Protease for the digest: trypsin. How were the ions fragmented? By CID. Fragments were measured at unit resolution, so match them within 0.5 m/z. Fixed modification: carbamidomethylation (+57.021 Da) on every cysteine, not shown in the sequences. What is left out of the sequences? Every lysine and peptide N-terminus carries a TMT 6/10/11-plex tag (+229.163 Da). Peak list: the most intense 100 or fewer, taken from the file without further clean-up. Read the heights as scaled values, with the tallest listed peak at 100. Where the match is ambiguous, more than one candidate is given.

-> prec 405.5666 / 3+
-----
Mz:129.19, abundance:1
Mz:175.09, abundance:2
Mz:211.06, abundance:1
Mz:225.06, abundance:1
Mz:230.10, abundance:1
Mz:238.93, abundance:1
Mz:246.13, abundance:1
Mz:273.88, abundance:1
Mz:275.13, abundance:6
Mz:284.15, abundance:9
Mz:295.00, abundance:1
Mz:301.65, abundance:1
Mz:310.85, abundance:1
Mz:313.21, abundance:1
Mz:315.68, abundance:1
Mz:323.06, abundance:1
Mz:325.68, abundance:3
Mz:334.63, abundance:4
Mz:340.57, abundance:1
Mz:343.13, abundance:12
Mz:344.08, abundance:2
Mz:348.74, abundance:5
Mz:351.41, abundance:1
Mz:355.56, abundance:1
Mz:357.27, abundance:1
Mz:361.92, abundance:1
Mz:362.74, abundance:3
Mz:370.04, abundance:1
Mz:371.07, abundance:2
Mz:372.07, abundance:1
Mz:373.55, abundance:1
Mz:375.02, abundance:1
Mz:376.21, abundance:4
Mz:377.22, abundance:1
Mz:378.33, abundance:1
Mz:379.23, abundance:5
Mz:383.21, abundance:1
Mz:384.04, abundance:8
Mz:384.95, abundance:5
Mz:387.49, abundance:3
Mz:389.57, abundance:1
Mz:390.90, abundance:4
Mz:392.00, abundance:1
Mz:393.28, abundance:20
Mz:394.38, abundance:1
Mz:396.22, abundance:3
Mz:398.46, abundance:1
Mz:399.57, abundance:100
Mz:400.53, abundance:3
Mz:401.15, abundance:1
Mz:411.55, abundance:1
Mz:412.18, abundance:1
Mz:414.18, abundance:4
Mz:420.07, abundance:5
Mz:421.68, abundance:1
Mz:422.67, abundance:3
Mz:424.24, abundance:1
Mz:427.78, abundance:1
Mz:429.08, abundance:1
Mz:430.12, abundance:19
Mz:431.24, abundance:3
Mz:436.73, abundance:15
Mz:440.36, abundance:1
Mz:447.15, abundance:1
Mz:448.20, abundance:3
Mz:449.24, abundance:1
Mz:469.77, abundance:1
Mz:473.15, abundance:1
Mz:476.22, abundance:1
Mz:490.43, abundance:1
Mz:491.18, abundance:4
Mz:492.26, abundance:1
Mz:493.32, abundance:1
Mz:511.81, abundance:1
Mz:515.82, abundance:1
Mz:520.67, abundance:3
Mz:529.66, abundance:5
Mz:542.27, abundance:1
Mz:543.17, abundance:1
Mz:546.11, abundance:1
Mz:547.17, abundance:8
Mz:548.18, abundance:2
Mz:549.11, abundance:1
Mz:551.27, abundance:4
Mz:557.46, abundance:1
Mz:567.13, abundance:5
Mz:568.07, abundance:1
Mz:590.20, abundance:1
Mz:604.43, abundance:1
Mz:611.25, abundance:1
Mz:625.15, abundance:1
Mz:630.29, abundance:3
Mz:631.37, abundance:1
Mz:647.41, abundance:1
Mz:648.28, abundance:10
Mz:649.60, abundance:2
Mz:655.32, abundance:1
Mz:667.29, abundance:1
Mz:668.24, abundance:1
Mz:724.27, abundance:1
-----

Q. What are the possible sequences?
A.
#1 FAVTHSPAR, secure, 99%

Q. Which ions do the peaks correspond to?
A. y3 at 343.13 | y4 at 430.12 | y5 at 567.13 | y5++ at 284.15 | y6++ at 334.63 | b2 at 448.20 | b3 at 547.17 | b4 at 648.28 | b5++ at 393.28 | b6++ at 436.73 | b8++ at 520.67 | b4-H2O at 630.29 | parent-H2O+++ at 399.57 | y4 13C at 431.24 | b2 13C at 449.24 | b3 13C at 548.18 | y5 13C at 568.07 | b4-H2O 13C at 631.37

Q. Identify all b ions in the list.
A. b2, b3, b4, b5, b6 and b8.

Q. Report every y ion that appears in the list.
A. y3, y4, y5 and y6.

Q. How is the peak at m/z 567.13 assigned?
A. m/z 567.13 is y5: the last 5 residues (HSPAR), charge 1+.

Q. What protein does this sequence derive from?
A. Phospholipase D2 (Pld2, P97813, Mus musculus), residues 129 to 137.